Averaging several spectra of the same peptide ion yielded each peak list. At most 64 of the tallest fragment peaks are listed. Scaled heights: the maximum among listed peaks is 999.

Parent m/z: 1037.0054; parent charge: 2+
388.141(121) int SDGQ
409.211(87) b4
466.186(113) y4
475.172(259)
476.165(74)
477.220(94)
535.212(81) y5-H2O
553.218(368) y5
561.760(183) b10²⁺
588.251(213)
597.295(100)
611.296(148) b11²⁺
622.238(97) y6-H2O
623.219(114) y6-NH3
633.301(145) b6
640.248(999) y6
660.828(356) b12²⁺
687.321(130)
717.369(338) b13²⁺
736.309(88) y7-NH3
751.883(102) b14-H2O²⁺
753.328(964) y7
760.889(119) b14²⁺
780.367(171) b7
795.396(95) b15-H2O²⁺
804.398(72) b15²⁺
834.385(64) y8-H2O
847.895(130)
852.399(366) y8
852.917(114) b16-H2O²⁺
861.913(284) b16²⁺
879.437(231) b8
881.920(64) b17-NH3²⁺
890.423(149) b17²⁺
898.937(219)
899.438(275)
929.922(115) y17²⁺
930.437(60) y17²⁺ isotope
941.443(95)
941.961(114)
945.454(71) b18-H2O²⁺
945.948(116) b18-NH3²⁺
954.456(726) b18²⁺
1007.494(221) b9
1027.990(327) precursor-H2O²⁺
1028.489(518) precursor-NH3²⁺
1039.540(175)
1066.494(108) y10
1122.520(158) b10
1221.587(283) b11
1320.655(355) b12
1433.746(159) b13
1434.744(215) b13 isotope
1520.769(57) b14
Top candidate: LTGHSHFVQDVVLSSDGQF 99%
Molecular formula: C92H137N25O30
Monoisotopic mass: 2071.9963 Da
Matched intensity: 84%
Cleavages seen: 15 of 18

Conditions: The sample originates from Zea mays. Ions fragmented via CID.